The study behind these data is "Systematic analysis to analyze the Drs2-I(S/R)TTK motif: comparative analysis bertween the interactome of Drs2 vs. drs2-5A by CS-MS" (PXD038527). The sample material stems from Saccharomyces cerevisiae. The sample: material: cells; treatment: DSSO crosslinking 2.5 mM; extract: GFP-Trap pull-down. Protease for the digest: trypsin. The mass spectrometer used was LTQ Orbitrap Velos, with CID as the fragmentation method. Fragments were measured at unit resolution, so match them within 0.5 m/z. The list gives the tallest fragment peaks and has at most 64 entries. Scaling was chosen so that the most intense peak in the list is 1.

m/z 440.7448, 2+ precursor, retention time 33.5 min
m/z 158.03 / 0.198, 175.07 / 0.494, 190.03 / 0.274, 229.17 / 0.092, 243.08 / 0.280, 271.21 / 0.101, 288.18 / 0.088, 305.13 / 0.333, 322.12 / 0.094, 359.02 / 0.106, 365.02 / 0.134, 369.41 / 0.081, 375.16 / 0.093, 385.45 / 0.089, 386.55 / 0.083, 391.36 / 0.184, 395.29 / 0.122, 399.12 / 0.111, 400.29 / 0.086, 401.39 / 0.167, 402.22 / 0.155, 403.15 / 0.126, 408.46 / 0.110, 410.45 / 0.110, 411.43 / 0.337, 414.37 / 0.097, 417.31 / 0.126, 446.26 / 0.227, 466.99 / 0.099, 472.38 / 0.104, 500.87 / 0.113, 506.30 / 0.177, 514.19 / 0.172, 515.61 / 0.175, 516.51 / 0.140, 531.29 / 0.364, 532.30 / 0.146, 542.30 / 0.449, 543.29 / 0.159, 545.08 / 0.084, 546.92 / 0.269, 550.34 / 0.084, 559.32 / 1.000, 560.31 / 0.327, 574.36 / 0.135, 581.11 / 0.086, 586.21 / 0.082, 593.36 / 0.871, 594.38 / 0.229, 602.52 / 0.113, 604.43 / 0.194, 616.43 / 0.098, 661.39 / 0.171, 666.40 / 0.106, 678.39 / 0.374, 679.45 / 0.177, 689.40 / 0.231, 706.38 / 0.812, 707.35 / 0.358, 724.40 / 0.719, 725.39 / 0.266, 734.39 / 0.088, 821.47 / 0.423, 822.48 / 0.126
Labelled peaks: 559.32 [b5] | 593.36 [y5] | 706.38 [b6] | 724.40 [y6] | 175.07 [y1] | 542.30 [b5-NH3] | 707.35 [b6 isotope] | 305.13 [y2-NH3] | 560.31 [b5 isotope] | 725.39 [y6 isotope] | 689.40 [b6-NH3] | 594.38 [y5 isotope] | 446.26 [b4] | 506.30 [y4] | 543.29 [b5-NH3 isotope] | 417.31 [y3-H2O] | 322.12 [y2] | 375.16 [b3] | 288.18 [b2]
Sequence: RMSAIFR - 0.99
Modified residues: none
Elemental formula: C38H65N13O9S
Calculated mass: 879.4749 Da
Explained intensity: 50%
Bond coverage: 6 of 6
Protein: Phospholipid-transporting ATPase DRS2 (DRS2, P39524)
Residues: 704-710
Order not fixed by the main ion series: none